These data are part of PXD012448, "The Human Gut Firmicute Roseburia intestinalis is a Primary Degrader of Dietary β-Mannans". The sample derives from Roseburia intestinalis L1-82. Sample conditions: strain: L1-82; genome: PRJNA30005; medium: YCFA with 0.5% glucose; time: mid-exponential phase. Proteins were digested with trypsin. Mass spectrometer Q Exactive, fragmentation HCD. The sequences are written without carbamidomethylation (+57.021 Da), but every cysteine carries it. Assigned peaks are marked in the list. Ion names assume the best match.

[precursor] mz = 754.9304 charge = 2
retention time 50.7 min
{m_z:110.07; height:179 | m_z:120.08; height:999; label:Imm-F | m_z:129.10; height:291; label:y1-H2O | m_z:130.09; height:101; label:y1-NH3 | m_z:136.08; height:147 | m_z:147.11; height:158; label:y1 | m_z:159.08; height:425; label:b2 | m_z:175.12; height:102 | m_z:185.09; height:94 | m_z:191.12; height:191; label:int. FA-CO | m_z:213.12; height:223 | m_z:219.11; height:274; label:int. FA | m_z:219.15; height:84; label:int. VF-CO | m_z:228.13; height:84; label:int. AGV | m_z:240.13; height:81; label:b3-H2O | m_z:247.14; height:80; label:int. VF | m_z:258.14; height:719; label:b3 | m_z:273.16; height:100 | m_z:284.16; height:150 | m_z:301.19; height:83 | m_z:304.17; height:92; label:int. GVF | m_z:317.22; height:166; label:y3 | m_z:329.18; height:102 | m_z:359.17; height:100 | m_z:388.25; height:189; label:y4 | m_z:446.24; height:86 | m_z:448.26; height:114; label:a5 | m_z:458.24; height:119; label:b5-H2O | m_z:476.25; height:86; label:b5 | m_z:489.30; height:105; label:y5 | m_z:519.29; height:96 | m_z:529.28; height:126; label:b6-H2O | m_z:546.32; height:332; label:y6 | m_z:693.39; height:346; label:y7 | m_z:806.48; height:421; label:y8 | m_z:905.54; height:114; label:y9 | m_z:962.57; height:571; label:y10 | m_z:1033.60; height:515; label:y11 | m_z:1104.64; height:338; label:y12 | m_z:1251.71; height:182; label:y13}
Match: TGVFAAGVLFGTAGIK - confident, 99%
Calculated monoisotopic mass: 1507.8399 Da
Precursor mass error: +4.2 ppm
Matched intensity: 83%
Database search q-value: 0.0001
Source protein: DUF1490 domain-containing protein (RIL182_02337, C7GCS8)
Protein positions: 13-28
Taxon: Roseburia intestinalis
Observed mass: 1507.846 Da